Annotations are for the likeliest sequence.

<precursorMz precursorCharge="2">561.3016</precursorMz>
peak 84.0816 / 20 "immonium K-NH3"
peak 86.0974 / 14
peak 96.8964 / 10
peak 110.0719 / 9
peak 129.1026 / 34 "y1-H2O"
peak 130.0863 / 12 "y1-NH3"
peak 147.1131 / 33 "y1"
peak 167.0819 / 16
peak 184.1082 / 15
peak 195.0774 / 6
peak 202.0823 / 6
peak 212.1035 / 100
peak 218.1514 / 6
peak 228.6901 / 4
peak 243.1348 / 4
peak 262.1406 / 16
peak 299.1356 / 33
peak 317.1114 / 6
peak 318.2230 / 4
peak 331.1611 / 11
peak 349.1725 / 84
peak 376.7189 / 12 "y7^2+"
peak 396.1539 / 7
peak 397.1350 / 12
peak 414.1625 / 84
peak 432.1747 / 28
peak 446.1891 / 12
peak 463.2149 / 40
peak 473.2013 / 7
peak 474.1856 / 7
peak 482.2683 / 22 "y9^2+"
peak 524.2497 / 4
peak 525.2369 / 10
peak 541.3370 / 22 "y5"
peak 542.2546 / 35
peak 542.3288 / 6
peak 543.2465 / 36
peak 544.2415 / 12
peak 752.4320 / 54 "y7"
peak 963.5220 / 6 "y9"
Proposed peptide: ASPNPNPPVTK
Conf.: 0.90
Calculated mass: 1120.5877 Da
Error: +0.9 ppm
Intensity explained: 25%
Protein's organism: Mus musculus
Residues the ladder does not order: A1-S2, P3-N4, P5-N6, P7-T10

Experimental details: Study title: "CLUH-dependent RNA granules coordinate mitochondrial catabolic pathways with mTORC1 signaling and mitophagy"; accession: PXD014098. The biological material was derived from Mus musculus. Protease: trypsin. Tandem mass spectra were obtained on Q Exactive by means of HCD fragmentation.